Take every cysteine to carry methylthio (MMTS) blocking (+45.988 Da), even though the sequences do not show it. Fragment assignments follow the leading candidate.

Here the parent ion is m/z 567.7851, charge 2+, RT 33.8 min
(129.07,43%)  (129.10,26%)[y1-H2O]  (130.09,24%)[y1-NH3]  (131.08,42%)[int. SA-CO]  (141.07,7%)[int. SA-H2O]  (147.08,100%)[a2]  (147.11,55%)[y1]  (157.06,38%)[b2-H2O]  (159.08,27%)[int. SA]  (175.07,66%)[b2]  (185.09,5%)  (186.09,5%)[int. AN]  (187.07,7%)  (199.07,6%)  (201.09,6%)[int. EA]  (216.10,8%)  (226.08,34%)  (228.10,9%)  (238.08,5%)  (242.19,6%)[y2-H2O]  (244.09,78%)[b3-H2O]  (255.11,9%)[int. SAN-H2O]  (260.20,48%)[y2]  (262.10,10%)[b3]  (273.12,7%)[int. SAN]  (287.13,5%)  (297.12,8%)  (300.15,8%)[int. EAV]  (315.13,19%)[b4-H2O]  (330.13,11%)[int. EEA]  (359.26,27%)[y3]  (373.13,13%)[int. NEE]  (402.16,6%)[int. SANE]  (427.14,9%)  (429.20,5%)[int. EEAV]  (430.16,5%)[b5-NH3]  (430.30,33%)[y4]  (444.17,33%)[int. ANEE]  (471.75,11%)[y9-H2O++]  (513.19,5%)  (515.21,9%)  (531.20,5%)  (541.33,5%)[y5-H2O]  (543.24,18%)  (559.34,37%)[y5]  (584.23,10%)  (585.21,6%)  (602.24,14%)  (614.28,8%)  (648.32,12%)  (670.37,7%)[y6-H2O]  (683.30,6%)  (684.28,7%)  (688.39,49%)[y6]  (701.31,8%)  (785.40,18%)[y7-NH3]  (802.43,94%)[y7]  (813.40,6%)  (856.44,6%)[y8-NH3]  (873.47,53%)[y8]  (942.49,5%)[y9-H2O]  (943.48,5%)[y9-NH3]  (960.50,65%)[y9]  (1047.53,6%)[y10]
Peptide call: SSSANEEAVLK (secure, 99%)
Modified residues: none | Formula: C46H79N13O20 | Monoisotopic mass: 1133.5564 Da | Explained intensity: 81% | Backbone bonds with an ion: 10 of 10 | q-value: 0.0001 | Observed mass: 1133.556 Da | Residues whose order the peaks leave open: none

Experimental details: The analysed material came from Marchantia polymorpha. The proteins were cleaved with trypsin. Spectra were acquired by HCD fragmentation; the instrument was Orbitrap Exploris 480.